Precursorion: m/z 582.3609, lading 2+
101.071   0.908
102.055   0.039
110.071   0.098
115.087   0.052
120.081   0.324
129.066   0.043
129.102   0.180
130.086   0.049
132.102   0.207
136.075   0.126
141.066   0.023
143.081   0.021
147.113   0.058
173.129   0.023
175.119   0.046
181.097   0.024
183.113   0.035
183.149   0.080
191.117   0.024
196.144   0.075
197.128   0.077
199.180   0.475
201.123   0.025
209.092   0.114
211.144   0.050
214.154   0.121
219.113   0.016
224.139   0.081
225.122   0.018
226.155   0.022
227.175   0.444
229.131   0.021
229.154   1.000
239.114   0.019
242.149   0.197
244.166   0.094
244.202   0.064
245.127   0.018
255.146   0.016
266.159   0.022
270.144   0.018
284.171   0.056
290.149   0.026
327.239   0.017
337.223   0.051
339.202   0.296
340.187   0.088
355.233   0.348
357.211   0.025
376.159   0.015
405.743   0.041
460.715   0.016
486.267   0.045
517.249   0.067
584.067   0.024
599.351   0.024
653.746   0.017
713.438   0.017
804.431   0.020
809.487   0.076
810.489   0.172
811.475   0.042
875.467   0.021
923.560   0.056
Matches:
  QLLPLLTTHK 99%
PTMs: none | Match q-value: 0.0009 | Protein: Tartrate-resistant acid phosphatase type 5 (ACP5, P09889) | Taxon: Sus scrofa | Order not shown by the fragments: Q1-L2, P4-L5
Explained peaks: 147.113 is y1 | 284.171 is y2 | 486.267 is y4 | 599.351 is y5 | 809.487 is y7 | 242.149 is b2 | 355.233 is b3 | 129.102 is y1-H2O | 130.086 is y1-NH3 | 266.159 is y2-H2O | 224.139 is b2-H2O | 225.122 is b2-NH3 | 337.223 is b3-H2O | 101.071 is a1 | 214.154 is a2 | 327.239 is a3 | 110.071 is imm(H)

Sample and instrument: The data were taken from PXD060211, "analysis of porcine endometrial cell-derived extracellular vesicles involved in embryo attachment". Biological source: Sus scrofa domesticus. Digest: trypsin. Recorded on Q Exactive.